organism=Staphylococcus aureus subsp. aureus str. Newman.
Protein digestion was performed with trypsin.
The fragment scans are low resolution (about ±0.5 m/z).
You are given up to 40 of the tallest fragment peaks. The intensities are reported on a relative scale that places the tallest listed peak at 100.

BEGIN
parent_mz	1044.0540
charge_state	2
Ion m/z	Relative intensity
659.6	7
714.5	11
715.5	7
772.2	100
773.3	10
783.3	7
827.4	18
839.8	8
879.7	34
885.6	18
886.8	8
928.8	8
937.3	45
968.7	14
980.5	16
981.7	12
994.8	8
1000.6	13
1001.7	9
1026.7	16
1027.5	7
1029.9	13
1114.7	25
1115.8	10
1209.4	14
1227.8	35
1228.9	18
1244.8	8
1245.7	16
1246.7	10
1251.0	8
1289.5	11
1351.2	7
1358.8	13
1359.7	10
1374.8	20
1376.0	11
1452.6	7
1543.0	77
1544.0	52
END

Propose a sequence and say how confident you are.
VDDSQPAFINDILKVEGVK
Assignment confidence: 99%
Alternatives: -

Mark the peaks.
  659.6 y6
  772.2 y14++ or y7
  879.7 y16++
  885.6 y8
  886.8 y8 M+1
  937.3 y17++
  994.8 y18++
  1000.6 y9
  1001.7 y9 M+1
  1114.7 y10
  1115.8 y10 M+1
  1227.8 y11
  1228.9 y11 M+1
  1374.8 y12
  1376.0 y12 M+1
  1543.0 y14
  1544.0 y14 M+1